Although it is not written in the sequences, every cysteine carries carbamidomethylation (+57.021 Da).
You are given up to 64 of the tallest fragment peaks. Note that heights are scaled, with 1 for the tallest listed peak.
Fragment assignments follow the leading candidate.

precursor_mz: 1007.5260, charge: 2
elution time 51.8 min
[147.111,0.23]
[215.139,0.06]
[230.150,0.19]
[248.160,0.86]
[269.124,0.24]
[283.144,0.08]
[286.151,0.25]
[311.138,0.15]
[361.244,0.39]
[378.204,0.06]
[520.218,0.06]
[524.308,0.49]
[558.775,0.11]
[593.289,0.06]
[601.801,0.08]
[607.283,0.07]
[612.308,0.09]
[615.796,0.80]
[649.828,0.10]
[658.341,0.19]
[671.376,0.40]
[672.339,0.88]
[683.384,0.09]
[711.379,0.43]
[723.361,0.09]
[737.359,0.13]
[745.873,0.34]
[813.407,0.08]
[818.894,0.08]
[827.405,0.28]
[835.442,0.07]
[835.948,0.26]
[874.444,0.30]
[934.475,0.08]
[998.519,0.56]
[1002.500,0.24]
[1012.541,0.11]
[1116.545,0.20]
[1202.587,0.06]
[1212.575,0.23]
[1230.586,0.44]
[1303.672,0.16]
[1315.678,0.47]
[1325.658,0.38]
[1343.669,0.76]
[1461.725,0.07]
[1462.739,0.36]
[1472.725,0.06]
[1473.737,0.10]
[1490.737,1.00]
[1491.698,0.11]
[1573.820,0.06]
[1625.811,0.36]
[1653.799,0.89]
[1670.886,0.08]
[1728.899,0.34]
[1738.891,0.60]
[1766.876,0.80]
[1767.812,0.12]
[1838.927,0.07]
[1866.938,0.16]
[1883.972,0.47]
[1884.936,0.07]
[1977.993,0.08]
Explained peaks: 147.111 -> y1 +K; 248.160 -> y2 +T; 361.244 -> y3 +I; 524.308 -> y4 +Y; 671.376 -> y5 +F; 1012.541 -> y8 +NNI; 1303.672 -> y10 +YQ; 1728.899 -> y15; 286.151 -> b2 +ER; 612.308 -> b6; 711.379 -> b7 +V; 874.444 -> b8 +Y; 1002.500 -> b9 +Q; 1116.545 -> b10 +N; 558.775 -> b10(2+); 1230.586 -> b11 +N; 615.796 -> b11(2+); 1343.669 -> b12 +I; 672.339 -> b12(2+); 1490.737 -> b13 +F; 745.873 -> b13(2+); 1653.799 -> b14 +Y; 827.405 -> b14(2+); 1766.876 -> b15 +I; 934.475 -> b16(2+) +T; 230.150 -> y2-H2O; 269.124 -> b2-NH3; 1212.575 -> b11-H2O; 607.283 -> b11-NH3(2+); 1325.658 -> b12-H2O; 1472.725 -> b13-H2O; 737.359 -> b13-NH3(2+); 818.894 -> b14-NH3(2+); 683.384 -> a7; 1202.587 -> a11; 1315.678 -> a12; 1462.739 -> a13; 1625.811 -> a14; 1738.891 -> a15; 998.519 -> p-H2O(2+); 215.139 -> IT internal; 283.144 -> FY-CO internal; 311.138 -> FY internal; 378.204 -> YIT internal; 520.218 -> YQNN internal; 1473.737 -> b13-H2O M+1
Likeliest peptide: ERPASAVYQNNIFYITK - 99%
Modified residues: none
Calculated mass: 2013.0320 Da
Bond coverage: 12 of 16
Protein match: Coatomer subunit alpha (SMACR_03535, A0A8S8ZZB5)
Residues: 332-348
Protein's organism: Sordaria macrospora
Residues the ladder does not order: E1-R2, P3-A6

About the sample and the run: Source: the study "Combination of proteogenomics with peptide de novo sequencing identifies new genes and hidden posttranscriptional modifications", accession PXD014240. Species sampled: Sordaria macrospora. Recorded for this sample: strain: R19027 (wild type); genotype: wild type; genome: PRJNA391581; material: mycelium; time: 7 days; medium: BMM liquid medium; method: trypsin digestion, pH 8. Digestion: trypsin.